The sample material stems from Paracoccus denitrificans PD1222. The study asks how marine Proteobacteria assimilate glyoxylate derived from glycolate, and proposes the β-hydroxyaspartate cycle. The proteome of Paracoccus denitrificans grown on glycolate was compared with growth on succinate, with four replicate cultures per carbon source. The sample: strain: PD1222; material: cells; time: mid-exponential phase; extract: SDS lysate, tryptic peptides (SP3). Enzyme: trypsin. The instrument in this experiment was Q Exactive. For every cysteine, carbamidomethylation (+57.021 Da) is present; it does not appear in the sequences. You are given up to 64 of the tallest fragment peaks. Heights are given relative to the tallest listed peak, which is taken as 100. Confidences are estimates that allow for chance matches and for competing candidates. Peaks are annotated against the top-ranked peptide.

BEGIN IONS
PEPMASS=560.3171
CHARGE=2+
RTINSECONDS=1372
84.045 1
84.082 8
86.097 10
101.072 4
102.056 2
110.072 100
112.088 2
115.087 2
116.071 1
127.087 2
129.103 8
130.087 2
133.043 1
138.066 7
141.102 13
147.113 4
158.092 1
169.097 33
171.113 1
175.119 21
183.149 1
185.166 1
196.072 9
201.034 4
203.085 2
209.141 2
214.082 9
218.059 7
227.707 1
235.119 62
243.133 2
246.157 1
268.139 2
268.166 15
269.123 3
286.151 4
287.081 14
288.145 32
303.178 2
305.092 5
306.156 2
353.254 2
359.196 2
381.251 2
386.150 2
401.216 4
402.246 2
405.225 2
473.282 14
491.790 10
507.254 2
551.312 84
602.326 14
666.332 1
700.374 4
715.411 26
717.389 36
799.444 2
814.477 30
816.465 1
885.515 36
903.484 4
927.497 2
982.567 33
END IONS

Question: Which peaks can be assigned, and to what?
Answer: y1 +R at 175.119, y2 +Q at 303.178, y3 +V at 402.246, y4 +A at 473.282, y5 +E at 602.326, y6 +I at 715.411, y7 +V at 814.477, y8 +A at 885.515, y9 +P at 982.567, y9^2+ at 491.790, b2 +HP at 235.119, b3 +A at 306.156, b4 +V at 405.225, y1-17 at 158.092, y2-17 at 286.151, b3-18 at 288.145, b7-18 at 700.374, b8-18 at 799.444, b9-18 at 927.497, parent-18^2+ at 551.312, internal PA-28 at 141.102, internal PA at 169.097, internal AV at 171.113, internal IE at 243.133, internal PAV at 268.166, internal PAVI at 381.251, imm(E-18) at 84.045, imm(L/I) at 86.097, imm(Q) at 101.072, imm(E) at 102.056, imm(H) at 110.072, imm(R-17) at 112.088

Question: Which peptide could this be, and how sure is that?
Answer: HPAVIEAVQR
How sure: near certain
Could also be: none found

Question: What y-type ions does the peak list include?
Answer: y1, y2, y3, y4, y5, y6, y7, y8 and y9.